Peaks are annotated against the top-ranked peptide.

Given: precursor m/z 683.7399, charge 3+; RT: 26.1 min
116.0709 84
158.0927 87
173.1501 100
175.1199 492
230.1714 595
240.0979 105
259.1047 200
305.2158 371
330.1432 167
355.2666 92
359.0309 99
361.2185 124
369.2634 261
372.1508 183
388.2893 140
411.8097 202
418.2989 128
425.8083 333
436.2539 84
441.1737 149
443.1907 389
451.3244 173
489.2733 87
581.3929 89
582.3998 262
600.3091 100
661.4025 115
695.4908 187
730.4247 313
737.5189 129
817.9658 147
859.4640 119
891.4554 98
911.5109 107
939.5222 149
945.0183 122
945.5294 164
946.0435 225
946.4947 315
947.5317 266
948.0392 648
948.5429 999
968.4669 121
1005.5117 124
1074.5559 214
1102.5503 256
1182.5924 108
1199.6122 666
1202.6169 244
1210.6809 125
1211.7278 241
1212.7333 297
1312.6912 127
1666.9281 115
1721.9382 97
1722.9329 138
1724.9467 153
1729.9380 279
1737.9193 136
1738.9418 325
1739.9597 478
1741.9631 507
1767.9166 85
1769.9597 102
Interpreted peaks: 175.1199 is y1 +R | 361.2185 is y3 +VS | 891.4554 is y8 | 1005.5117 is y9 +N | 1102.5503 is y10 +P | 1199.6122 is y11 +P | 600.3091 is y11++ | 1312.6912 is y12 +I | 737.5189 is b1 +(tmtpro)-K(tmtpro) | 369.2634 is b1++ | 425.8083 is b2++ +I | 158.0927 is y1-NH3 | 1182.5924 is y11-NH3 | 305.2158 is cleaved tag
Leading candidate: (tmtpro)-K(tmtpro)IPPNSSNLEVSR [confident]
Elemental formula: C77[13C]14H155N21[15N]4O27
Error: +5.0 ppm
Cleavages seen: 7 of 12
Measured neutral mass: 2048.198 Da
Residues the ladder does not order: S6-E10, V11-S12

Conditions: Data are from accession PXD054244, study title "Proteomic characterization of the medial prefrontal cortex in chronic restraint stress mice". Organism: Mus musculus. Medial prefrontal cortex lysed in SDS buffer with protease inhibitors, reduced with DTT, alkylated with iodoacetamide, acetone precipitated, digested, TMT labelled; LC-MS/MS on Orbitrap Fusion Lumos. Recorded for this sample: material: medial prefrontal cortex. Digestion protease: trypsin. Mass spectrometer: Orbitrap Fusion Lumos.